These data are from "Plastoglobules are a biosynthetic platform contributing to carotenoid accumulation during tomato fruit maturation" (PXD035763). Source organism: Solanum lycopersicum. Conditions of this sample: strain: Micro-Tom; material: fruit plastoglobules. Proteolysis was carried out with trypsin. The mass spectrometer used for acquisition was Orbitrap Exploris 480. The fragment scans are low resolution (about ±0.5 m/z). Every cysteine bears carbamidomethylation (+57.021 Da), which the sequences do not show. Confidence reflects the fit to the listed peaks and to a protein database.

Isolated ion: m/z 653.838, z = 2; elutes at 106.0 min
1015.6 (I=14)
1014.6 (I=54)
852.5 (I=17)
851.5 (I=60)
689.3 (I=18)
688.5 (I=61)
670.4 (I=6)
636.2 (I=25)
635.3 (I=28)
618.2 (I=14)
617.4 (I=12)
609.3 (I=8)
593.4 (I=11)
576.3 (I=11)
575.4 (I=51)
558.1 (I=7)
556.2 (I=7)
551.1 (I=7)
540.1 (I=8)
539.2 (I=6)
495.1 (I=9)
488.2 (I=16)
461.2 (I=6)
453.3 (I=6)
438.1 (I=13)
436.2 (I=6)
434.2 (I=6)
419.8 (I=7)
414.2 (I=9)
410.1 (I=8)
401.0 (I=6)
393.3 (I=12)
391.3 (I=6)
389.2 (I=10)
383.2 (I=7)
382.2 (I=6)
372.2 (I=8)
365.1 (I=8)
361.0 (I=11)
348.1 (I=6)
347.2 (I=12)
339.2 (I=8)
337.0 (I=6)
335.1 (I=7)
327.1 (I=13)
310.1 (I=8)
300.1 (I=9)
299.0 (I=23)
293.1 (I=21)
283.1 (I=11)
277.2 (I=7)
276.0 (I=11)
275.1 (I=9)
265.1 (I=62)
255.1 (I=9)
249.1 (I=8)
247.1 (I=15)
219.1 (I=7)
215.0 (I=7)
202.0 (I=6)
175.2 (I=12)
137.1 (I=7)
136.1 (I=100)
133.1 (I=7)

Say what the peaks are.
* 136.1 = immonium Y
* 265.1 = a(2)
* 688.5 = y(6)
* 851.5 = y(7)
* 1014.6 = y(8)
* 575.4 = y(5)
* 293.1 = b(2)
* 689.3 = y(6) isotope
* 852.5 = y(7) isotope
* 488.2 = y(4)
* 1015.6 = y(8) isotope
* 438.1 = b(3)-H2O
* 175.2 = y(1)
* 576.3 = y(5) isotope
* 276.0 = y(2)
* 389.2 = y(3)
* 275.1 = b(2)-H2O
* 372.2 = y(3)-NH3
* 670.4 = y(6)-H2O

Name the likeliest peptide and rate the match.
EYYYLSVLTR - 99%

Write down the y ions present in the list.
y1, y2, y3, y4, y5, y6, y7 and y8.

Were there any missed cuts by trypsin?
None.

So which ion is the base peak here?
At m/z 136.1 the ion is immonium Y, which denotes the immonium ion of tyrosine.

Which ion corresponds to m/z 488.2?
m/z 488.2: y(4), the last 4 residues (VLTR), charge 1+.